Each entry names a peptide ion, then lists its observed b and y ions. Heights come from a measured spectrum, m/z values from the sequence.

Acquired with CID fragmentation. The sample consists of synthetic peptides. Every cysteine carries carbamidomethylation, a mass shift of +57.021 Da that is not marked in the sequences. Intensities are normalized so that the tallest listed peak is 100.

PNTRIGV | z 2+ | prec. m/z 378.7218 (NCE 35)
118.086 4 y1
175.108 7 y2
212.103 39 b2
235.130 6 b4²⁺
288.192 6 y3
291.672 9 b5²⁺
313.151 6 b3
320.182 25 b6²⁺
330.195 1 y6²⁺
444.293 12 y4
469.252 11 b4
545.341 100 y5
582.336 8 b5
639.357 12 b6
659.383 76 y6

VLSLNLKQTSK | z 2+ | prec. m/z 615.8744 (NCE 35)
213.160 8 b2
234.145 4 y2
300.192 7 b3
335.193 5 y3
384.753 2 b7²⁺
409.740 6 y7²⁺
413.276 2 b4
463.251 11 y4
466.282 6 y8²⁺
499.306 1 b9²⁺
509.798 100 y9²⁺
527.319 4 b5
542.822 2 b10²⁺
566.340 35 y10²⁺
591.346 17 y5
640.403 4 b6
704.430 12 y6
768.498 3 b7
818.473 30 y7
896.556 6 b8
931.557 11 y8
997.604 5 b9
1018.589 44 y9
1084.636 6 b10

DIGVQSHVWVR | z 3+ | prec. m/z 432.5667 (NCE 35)
229.118 8 b2
456.246 5 y7²⁺
505.780 2 y8²⁺
534.291 100 y9²⁺

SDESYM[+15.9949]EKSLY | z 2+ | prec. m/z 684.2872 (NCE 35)
295.165 7 y2
332.109 4 b3
382.197 2 y3
419.141 2 b4
475.220 3 y7²⁺
493.692 3 b8²⁺
510.292 9 y4
518.736 2 y8²⁺
537.208 10 b9²⁺
582.204 9 b5
583.258 12 y9²⁺
593.750 100 b10²⁺
639.335 18 y5
640.771 10 y10²⁺
729.240 3 b6
786.370 10 y6
858.282 6 b7
949.434 6 y7
986.377 13 b8
1036.466 8 y8
1073.409 25 b9
1165.508 1 y9
1186.493 61 b10

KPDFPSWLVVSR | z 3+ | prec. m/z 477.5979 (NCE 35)
171.095 1 b3²⁺
175.119 3 y1
230.648 13 y4²⁺
262.151 17 y2
287.190 18 y5²⁺
336.671 2 b6²⁺
341.182 3 b3
361.219 81 y3
380.229 9 y6²⁺
429.711 18 b7²⁺
460.288 100 y4
486.253 46 b8²⁺
488.250 18 b4
535.787 60 b9²⁺
573.372 21 y5
585.303 13 b5
628.837 12 b11²⁺
672.335 8 b6
759.451 3 y6
858.414 21 b7
943.536 4 y8
971.499 10 b8

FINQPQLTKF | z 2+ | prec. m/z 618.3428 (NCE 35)
261.160 7 b2
294.181 14 y2
318.689 1 y5²⁺
367.216 4 y6²⁺
375.203 6 b3
395.229 9 y3
431.245 2 y7²⁺
488.267 9 y8²⁺
503.261 15 b4
508.313 10 y4
535.803 100 b9²⁺
544.809 78 y9²⁺
600.314 88 b5
636.372 2 y5
728.373 5 b6
733.424 25 y6
841.457 8 b7
861.483 5 y7
942.504 12 b8
975.526 18 y8
1070.599 4 b9
1088.610 1 y9

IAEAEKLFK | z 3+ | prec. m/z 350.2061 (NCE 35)
147.113 1 y1
185.128 11 b2
332.705 3 y5²⁺
368.224 4 y6²⁺
407.265 2 y3
432.745 35 y7²⁺
468.263 100 y8²⁺
735.440 1 y6

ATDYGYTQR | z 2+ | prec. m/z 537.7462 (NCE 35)
173.092 10 b2
175.119 4 y1
288.119 18 b3
303.178 9 y2
394.190 4 y6²⁺
404.225 42 y3
451.182 37 b4
502.228 13 y8²⁺
508.204 17 b5
567.289 29 y4
624.310 100 y5
671.267 17 b6
772.315 4 b7
787.373 38 y6
900.373 4 b8
902.400 54 y7

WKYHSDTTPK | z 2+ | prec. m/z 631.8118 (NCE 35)
244.166 18 y2
315.182 25 b2
345.213 3 y3
446.261 37 y4
459.709 4 b7²⁺
474.725 6 y8²⁺
478.245 23 b3
538.772 18 y9²⁺
558.759 8 b9²⁺
561.288 17 y5
615.304 30 b4
648.320 15 y6
702.336 1 b5
785.379 46 y7
817.363 39 b6
948.442 100 y8
1019.458 25 b8
1116.511 4 b9

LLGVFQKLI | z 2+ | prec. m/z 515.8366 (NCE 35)
227.175 35 b2
245.186 8 y2
251.173 1 y4²⁺
284.197 11 b3
373.281 9 y3
374.242 4 y6²⁺
383.265 28 b4
393.747 9 b7²⁺
402.753 9 y7²⁺
450.289 100 b8²⁺
459.295 18 y8²⁺
501.340 30 y4
530.334 5 b5
648.408 67 y5
658.392 10 b6
747.476 5 y6
786.487 28 b7
804.498 82 y7
899.571 78 b8
917.582 4 y8

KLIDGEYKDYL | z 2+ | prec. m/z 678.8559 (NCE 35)
242.186 6 b2
295.165 18 y2
355.270 12 b3
410.192 2 y3
470.297 62 b4
474.263 2 b8²⁺
527.319 4 b5
531.777 30 b9²⁺
538.287 15 y4
613.309 100 b10²⁺
656.361 44 b6
701.350 23 y5
819.425 25 b7
830.393 4 y6
887.415 62 y7
947.520 35 b8
1002.441 33 y8
1062.547 27 b9
1115.526 36 y9
1225.610 3 b10
1228.610 24 y10

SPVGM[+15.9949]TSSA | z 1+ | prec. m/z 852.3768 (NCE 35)
284.160 14 b3
341.182 4 b4
365.167 14 y4
488.217 61 b5
512.202 10 y5
569.224 88 y6
589.265 88 b6
668.292 33 y7
676.297 64 b7
763.329 100 b8
765.345 16 y8